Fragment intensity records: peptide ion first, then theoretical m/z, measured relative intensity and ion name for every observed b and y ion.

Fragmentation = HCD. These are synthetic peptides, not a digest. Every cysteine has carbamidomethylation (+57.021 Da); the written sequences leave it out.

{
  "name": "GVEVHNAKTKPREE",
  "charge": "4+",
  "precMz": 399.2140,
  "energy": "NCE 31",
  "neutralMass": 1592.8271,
  "mz": [148.060,157.097,265.632,286.140,329.680,380.203,385.208,403.883,433.204,436.905,444.251,479.769,479.920,530.257,536.791,605.320,654.855,658.352,759.400,887.495,958.532,1072.575],
  "int": [1,22,9,1,4,6,3,72,3,29,7,9,26,100,39,52,4,14,20,3,4,3],
  "annotation": ["y1","b2","y4(2+)","b3","y5(2+)","y6(2+)","b4","y10(3+)","y3","y11(3+)","y7(2+)","y8(2+)","y12(3+)","y4","y9(2+)","y10(2+)","y11(2+)","y5","y6","y7","y8","y9"]
}

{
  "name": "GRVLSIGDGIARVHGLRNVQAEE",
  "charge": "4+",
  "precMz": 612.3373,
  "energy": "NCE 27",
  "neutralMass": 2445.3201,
  "mz": [148.060,277.103,348.140,399.727,426.282,477.944,496.951,513.314,550.301,624.694,626.398,647.883,657.717,683.420,700.403,716.413,724.082,739.895,767.096,798.447,824.948,855.468,882.461,910.972],
  "int": [54,9,6,1,1,4,2,11,4,1,6,1,10,2,60,1,90,6,100,5,4,2,2,6],
  "annotation": ["y1","y2","y3","b8(2+)","b4","b14(3+)","b15(3+)","b5","y15(3+)","b18(3+)","b6","b13(2+)","b19(3+)","b7","b20(3+)","b14(2+)","b21(3+)","y13(2+)","b22(3+)","b8","y15(2+)","b9","y16(2+)","y17(2+)"]
}

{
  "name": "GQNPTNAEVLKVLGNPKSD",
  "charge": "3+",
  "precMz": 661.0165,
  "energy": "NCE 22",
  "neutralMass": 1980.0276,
  "mz": [186.087,221.077,300.130,446.225,585.348,617.289,649.869,685.388,730.373,742.409,792.933,829.441,841.460,898.481],
  "int": [63,2,24,3,1,5,1,3,2,3,6,1,100,89],
  "annotation": ["b2","y2","b3","y4","y11(2+)","y6","y12(2+)","y13(2+)","y7","y14(2+)","y15(2+)","y8","y16(2+)","y17(2+)"]
}

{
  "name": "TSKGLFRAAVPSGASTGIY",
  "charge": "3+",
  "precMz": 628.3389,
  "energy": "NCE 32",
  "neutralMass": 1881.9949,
  "mz": [182.081,189.087,295.165,317.182,352.187,374.203,466.769,487.287,516.303,564.830,608.346,634.356,636.857,672.375,715.891,766.415,783.917,790.457,794.926,851.468,861.494,932.531,1031.600,1215.684,1272.706,1343.743,1588.844],
  "int": [100,4,13,2,2,2,3,2,20,5,7,2,54,49,15,5,1,2,45,6,1,6,39,1,3,3,2],
  "annotation": ["y1","b2","y2","b3","y3","b4","b9(2+)","b5","b10(2+)","b11(2+)","b12(2+)","b6","b13(2+)","b14(2+)","b15(2+)","b16(2+)","y16(2+)","b7","b17(2+)","b18(2+)","b8","b9","b10","b12","b13","b14","b17"]
}

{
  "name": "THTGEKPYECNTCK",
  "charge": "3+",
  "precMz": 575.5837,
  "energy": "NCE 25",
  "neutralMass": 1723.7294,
  "mz": [147.113,239.114,307.143,340.162,376.190,457.722,522.234,526.226,536.215,600.263,654.321,682.265,693.295,709.804,743.819,789.819,811.307,974.371,1071.423],
  "int": [3,42,2,6,1,2,2,2,11,5,2,4,19,2,100,2,3,2,8],
  "annotation": ["y1","b2","y2","b3","b7(2+)","b8(2+)","y4","b5","y8(2+)","y9(2+)","b6","y5","y11(2+)","b12(2+)","y12(2+)","b13(2+)","y6","y7","y8"]
}

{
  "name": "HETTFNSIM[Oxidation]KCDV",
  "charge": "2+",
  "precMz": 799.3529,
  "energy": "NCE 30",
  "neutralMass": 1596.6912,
  "mz": [267.109,368.156,393.144,469.204,521.239,616.273,668.274,683.300,730.315,740.813,817.348,868.390,930.432,1077.467,1129.502,1205.562,1230.549,1331.597],
  "int": [100,19,29,11,43,16,30,17,22,41,12,11,25,16,15,17,12,20],
  "annotation": ["b2","b3","y3","b4","y4","b5","y5","b11(2+)","b6","b12(2+)","b7","y7","b8","b9","y9","b10","y10","y11"]
}

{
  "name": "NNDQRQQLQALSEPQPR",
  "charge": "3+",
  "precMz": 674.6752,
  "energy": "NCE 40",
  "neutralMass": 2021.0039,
  "mz": [175.119,229.093,249.145,272.172,344.120,378.673,400.230,442.702,497.283,499.244,563.273,626.326,628.280,713.358,756.338,775.924,826.442,839.953,884.397,897.479,997.481,1025.537,1125.540,1138.621],
  "int": [18,10,3,25,6,6,2,6,100,3,1,8,9,52,9,2,28,6,17,45,9,15,2,4],
  "annotation": ["y1","b2","y4(2+)","y2","b3","b6(2+)","y3","b7(2+)","y4","b8(2+)","b9(2+)","y5","b5","y6","b6","y13(2+)","y7","y14(2+)","b7","y8","b8","y9","b9","y10"]
}

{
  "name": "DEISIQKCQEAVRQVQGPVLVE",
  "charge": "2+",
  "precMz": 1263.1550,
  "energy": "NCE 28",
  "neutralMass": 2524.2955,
  "mz": [245.077,358.161,360.213,445.193,556.334,558.277,613.356,686.336,741.414,840.483,892.952,920.491,956.981,974.461,984.520,985.492,1034.018,1041.062,1083.552,1084.578,1102.520,1124.642,1140.094,1141.120,1189.628,1205.642,1223.711,1231.562,1294.748,1401.668,1423.790],
  "int": [7,7,3,14,10,7,20,6,15,4,3,9,22,7,13,11,5,6,62,21,4,17,78,16,100,21,6,9,9,4,2],
  "annotation": ["b2","b3","y3","b4","y5","b5","y6","b6","y7","y8","b15(2+)","y16(2+)","b16(2+)","b8","y17(2+)","b17(2+)","b18(2+)","y18(2+)","b19(2+)","y19(2+)","b9","y10","b20(2+)","y20(2+)","b21(2+)","y21(2+)","y11","b10","y12","b12","y13"]
}

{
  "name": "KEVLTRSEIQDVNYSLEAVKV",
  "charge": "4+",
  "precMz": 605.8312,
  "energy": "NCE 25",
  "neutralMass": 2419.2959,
  "mz": [118.086,246.181,329.710,345.250,373.226,395.559,416.287,433.902,454.758,466.924,472.264,504.939,511.779,528.806,545.329,559.293,588.304,592.835,650.349,658.413,669.013,692.692,699.883,745.445,756.904,838.436,881.952,908.509,938.494,1003.015,1022.552,1038.534,1088.068],
  "int": [9,25,9,7,5,2,18,9,7,5,5,5,7,14,43,16,11,16,100,34,5,2,48,36,91,25,20,16,7,5,16,11,5],
  "annotation": ["y1","y2","y6(2+)","y3","y7(2+)","b10(3+)","y4","b11(3+)","y8(2+)","b12(3+)","b8(2+)","b13(3+)","y9(2+)","b9(2+)","y5","b14(3+)","b15(3+)","b10(2+)","b11(2+)","y6","b17(3+)","b18(3+)","b12(2+)","y7","b13(2+)","b14(2+)","b15(2+)","y8","b16(2+)","b17(2+)","y9","b18(2+)","b19(2+)"]
}

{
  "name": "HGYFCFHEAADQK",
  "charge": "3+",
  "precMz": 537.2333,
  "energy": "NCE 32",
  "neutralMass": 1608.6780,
  "mz": [147.113,195.088,275.171,333.129,358.151,390.198,399.691,475.192,505.219,532.273,539.714,553.240,575.232,610.751,626.774,661.315,665.250,668.264,732.294,736.817,798.374,812.318,945.442,949.377,1105.473],
  "int": [26,31,34,4,14,5,9,41,13,14,61,5,47,27,7,23,17,100,8,11,15,41,8,11,5],
  "annotation": ["y1","b2","y2","b5(2+)","b3","y3","y7(2+)","b7(2+)","b4","y5","b8(2+)","y9(2+)","b9(2+)","b10(2+)","y10(2+)","y6","b5","b11(2+)","b12(2+)","y12(2+)","y7","b6","y8","b7","y9"]
}

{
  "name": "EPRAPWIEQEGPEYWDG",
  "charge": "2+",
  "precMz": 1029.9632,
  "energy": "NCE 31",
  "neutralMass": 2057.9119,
  "mz": [227.103,377.146,383.204,454.241,540.209,737.373,766.304,850.457,979.500,1107.558,1236.601,1293.622,1519.718,1682.781],
  "int": [61,53,25,29,27,34,45,100,62,57,62,47,32,28],
  "annotation": ["b2","y3","b3","b4","y4","b6","y6","b7","b8","b9","b10","b11","b13","b14"]
}